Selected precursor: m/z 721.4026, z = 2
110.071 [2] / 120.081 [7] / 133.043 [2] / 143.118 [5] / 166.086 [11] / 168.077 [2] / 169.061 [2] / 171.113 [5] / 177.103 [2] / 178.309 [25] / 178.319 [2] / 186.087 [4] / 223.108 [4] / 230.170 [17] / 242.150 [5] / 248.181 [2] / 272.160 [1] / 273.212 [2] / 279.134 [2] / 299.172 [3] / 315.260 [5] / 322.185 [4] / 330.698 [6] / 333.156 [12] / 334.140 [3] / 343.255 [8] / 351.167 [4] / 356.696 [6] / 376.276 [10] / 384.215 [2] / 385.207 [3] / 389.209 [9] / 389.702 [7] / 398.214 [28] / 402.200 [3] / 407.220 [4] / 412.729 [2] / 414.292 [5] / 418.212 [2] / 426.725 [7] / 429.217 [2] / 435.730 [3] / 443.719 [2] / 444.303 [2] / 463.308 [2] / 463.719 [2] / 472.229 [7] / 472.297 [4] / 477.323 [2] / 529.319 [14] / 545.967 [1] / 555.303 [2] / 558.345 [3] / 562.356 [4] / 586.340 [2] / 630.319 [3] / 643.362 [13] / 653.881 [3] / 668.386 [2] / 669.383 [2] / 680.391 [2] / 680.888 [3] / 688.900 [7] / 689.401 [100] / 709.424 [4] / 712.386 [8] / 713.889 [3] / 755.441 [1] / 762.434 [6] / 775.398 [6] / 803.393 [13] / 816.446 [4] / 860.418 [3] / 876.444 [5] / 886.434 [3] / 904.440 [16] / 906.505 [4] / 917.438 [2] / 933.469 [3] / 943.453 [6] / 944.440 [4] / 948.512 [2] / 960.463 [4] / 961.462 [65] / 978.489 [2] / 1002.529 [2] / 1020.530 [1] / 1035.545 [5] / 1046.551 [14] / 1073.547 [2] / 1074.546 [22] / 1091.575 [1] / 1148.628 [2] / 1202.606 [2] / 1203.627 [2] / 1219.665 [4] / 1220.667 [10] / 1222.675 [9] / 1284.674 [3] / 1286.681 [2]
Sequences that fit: {"(+229.16)-LENM(+15.99)FWK(+229.16)": "90%"}
Molecular formula: C62[13C]8H106N12[15N]2O16S
Monoisotopic mass: 1440.7841 Da
Mass error: +4.5 ppm
Intensity explained: 27%
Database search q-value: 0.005
Observed mass: 1440.791 Da
Residues the ladder does not order: none
Fragment ions: 120.08 immonium F, 230.17 intact tag, 315.26 a1, 343.26 b1, 376.28 y1, 444.30 a2, 472.30 b2, 558.35 a3, 562.36 y2, 586.34 b3, 689.40 precursor-CH4SO(2+), 709.42 y3, 816.45 b5-CH4SO, 906.51 y5-CH4SO, 1002.53 b6-CH4SO, 1035.55 y6-CH4SO

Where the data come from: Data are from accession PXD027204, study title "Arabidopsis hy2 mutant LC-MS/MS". The sample was sourced from Arabidopsis thaliana. Sample details: strain: Col-4; material: seedlings; genotype: wild type; medium: half-strength Murashige and Skoog, 1% sucrose, agar; fraction: 5. Proteins were proteolysed with trypsin. These are HCD spectra acquired on Orbitrap Fusion Lumos.